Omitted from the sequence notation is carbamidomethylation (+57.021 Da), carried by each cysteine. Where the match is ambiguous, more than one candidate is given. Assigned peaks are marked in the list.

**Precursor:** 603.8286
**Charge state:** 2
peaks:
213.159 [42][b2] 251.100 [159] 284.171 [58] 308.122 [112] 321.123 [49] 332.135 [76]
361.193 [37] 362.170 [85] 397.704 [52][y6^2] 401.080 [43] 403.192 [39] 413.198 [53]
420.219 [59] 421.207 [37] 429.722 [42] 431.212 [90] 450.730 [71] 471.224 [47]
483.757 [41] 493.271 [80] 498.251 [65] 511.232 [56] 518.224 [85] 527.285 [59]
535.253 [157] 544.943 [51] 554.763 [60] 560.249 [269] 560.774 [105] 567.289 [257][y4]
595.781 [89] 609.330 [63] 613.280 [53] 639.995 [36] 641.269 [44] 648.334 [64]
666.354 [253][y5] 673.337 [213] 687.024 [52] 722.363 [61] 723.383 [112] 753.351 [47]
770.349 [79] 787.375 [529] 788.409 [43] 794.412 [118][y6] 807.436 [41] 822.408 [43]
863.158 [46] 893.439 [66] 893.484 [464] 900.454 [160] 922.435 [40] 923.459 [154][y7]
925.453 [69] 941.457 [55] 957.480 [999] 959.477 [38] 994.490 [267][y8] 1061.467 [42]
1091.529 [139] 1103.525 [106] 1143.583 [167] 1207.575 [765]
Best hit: LVAEQVTYQR
Confidence: near certain
Not ruled out: -
Mass error: +1.8 ppm; Explained intensity: 14%; Bonds covered: 5 of 9; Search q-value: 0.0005; Protein's organism: Mus musculus; Observed mass: 1205.643 Da; Specificity: one end was not made by the enzyme

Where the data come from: Sample origin: Mus musculus. Recorded for this sample: treatment: proximity-dependent biotinylation of Lima1 interactors; extract: anti-biotin antibody enrichment of biotinylated peptides. Cleaved with trypsin. Spectra were acquired on timsTOF Pro. The peak lists were processed by MaxQuant, which moves fragments of known charge to their 1+ m/z.